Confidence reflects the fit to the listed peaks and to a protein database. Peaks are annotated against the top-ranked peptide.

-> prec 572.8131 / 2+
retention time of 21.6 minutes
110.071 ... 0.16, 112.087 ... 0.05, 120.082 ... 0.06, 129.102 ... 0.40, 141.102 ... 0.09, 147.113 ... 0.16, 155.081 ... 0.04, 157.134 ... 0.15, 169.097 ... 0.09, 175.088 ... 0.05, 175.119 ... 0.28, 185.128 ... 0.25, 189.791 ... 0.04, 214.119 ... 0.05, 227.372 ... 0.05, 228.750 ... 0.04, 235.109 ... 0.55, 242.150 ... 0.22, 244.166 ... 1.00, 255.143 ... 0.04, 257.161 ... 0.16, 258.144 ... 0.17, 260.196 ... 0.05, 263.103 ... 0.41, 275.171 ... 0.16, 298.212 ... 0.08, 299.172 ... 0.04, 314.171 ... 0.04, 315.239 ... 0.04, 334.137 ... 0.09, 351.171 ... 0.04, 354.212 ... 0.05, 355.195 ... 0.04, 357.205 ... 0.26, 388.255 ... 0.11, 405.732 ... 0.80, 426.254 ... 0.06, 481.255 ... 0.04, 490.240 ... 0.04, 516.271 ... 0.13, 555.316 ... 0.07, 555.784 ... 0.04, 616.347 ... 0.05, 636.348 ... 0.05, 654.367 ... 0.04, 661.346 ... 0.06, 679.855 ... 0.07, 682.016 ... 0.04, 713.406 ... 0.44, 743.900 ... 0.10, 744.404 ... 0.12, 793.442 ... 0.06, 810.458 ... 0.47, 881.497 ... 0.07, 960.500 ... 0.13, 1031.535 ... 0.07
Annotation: 147.113 [y1 +K], 275.171 [y2 +Q], 661.346 [y5 +EEK], 960.500 [y8 +GLE], 1031.535 [y9 +A], 516.271 [y9(2+)], 185.128 [b2 +IA], 242.150 [b3 +G], 129.102 [y1-18], 257.161 [y2-18], 258.144 [y2-17], 157.134 [a2]
Sequence: IAGLEEEKQK [99%]
Modified residues: none
Elemental formula: C49H85N13O18
Calculated monoisotopic mass: 1143.6136 Da
Precursor error: -1.7 ppm
Share of listed intensity explained: 24%
Cleavages seen: 6 of 9
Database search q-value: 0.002
Taxon: Homo sapiens
Observed mass: 1143.612 Da
Residues whose order the peaks leave open: L4-E5, E6-K8

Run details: The sample under study is from Homo sapiens. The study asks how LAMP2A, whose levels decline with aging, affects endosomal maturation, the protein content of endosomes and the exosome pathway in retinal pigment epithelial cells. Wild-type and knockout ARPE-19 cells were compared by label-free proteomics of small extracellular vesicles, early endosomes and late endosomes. Experimental condition: strain: ARPE-19; material: late endosomes; genotype: wild type. The peptides come from proteins digested with trypsin. The experiment used Q Exactive HF as its mass spectrometer.